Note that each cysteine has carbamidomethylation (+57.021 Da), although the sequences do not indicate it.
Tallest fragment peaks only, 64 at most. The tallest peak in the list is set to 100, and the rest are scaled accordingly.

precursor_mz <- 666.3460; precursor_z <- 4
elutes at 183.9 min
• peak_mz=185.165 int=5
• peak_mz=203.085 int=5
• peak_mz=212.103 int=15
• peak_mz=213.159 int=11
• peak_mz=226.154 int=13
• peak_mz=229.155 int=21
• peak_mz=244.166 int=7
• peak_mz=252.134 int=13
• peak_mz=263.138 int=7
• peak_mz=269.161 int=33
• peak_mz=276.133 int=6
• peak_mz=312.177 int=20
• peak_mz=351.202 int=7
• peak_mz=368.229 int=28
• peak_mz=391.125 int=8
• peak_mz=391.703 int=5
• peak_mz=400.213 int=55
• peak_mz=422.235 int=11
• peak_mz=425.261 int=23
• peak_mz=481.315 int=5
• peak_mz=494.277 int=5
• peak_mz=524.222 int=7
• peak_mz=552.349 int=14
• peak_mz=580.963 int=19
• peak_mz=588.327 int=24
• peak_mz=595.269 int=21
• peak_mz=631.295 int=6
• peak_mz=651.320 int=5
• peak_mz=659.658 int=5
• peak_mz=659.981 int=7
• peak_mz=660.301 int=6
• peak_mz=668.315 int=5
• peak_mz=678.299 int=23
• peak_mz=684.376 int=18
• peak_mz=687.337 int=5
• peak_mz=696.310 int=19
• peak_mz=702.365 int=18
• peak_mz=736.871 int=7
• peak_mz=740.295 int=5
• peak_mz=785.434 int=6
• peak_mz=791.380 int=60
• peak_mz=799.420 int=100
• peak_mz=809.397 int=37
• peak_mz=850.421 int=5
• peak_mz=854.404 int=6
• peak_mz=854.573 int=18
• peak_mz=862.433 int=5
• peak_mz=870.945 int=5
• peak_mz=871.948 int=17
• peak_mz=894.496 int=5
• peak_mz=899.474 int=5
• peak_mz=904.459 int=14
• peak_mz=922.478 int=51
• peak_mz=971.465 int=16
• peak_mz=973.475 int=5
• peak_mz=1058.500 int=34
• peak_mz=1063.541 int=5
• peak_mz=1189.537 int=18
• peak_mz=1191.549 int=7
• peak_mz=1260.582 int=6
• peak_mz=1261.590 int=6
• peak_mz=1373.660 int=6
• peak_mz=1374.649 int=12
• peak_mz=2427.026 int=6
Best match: EWAHATIIPK[+43.0058]VLAMSGDPNYLHR (confidence 0.99)
Modifications: carbamylation on K10 | Calculated mass: 2661.3486 Da | Mass error: +2.4 ppm | Matched intensity: 75% | Measured neutral mass: 2661.355 Da | Residues whose order the peaks leave open: E1-H4, P9-K10, G16-D17, H22-R23
Interpreted peaks: y6 at 799.420, b7-H2O at 791.380, y6^2 at 400.213, b8 at 922.478, b7 at 809.397, y9 at 1058.500, int. PK[+43.0058] at 269.161, int. PK[+43.0058]V at 368.229, y4 at 588.327, b6-H2O at 678.299, y3 at 425.261, b5 at 595.269, y2 at 312.177, b6 at 696.310, y15^3 at 580.963, y5 at 702.365, y10 at 1189.537, y8 at 971.465, int. PN at 212.103, int. PK[+43.0058]VLA at 552.349, b8-H2O at 904.459, int. VL at 213.159, int. MSGD at 391.125, y13^2 at 736.871, b4 at 524.222, y11 13C at 1261.590, y11 at 1260.582, y12 at 1373.660, int. IPK[+43.0058]V at 481.315, int. VL-CO at 185.165, y15-NH3^2 at 862.433, y12^2 at 687.337, a6 at 668.315, y15^2 at 870.945, int. AM at 203.085, y6-NH3^2 at 391.703

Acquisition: Sample species: Homo sapiens. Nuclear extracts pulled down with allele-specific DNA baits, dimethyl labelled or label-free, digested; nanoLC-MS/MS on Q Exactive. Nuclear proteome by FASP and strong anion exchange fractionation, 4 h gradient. Experimental condition: strain: LoVo. The digestion used trypsin. Note that fragmentation was by HCD.